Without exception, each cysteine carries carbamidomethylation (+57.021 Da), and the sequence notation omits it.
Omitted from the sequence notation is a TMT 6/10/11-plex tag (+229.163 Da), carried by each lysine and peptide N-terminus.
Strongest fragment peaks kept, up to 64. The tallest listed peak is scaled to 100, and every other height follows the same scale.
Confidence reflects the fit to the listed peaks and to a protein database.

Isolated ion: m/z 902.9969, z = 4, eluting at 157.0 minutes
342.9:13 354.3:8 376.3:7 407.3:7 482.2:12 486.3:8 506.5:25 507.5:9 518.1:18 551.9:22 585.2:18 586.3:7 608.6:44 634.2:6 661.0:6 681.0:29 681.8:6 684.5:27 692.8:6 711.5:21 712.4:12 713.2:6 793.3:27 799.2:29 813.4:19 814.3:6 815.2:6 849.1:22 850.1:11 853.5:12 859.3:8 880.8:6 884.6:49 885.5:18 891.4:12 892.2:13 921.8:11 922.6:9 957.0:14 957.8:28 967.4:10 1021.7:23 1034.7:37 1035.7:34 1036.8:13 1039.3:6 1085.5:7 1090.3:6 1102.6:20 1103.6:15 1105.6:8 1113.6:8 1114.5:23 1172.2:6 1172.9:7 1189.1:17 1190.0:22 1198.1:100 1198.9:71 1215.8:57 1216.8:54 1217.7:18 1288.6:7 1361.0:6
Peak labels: 376.3: y1; 711.5: y4; 1034.7: y7; 518.1: y7^2; 661.0: y10^2; 921.8: y15^2; 957.0: y16^2; 1113.6: y19^2; 1198.1: y21^2; 486.3: b3; 684.5: b5; 342.9: b5^2; 813.4: b6; 407.3: b6^2; 1102.6: b8; 551.9: b8^2; 1215.8: b9; 608.6: b9^2; 849.1: b14^2; 884.6: b15^2; 1039.3: b18^2; 712.4: y4 M+1; 814.3: b6 M+1; 1103.6: b8 M+1; 1216.8: b9 M+1
Matches:
#1 GAQVVECELPAGQQAPLVVLGQTPLLGM(ox)MK (moderate)
#2 GAQVVECELPAGQQAPLVVLGQTPLLGMM(ox)K (very low)
Localization is not certain.
Taxon: Paratrimastix pyriformis

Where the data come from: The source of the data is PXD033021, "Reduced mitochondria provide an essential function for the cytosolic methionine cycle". The specimen is from Paratrimastix pyriformis. The sample: material: cells; tmt channels: differential centrifugation subcellular fractions (LOPIT). Proteolytic enzyme: trypsin. Spectra were acquired by CID fragmentation; the instrument was Orbitrap Fusion. MS2 resolution: low (0.5 m/z tolerance).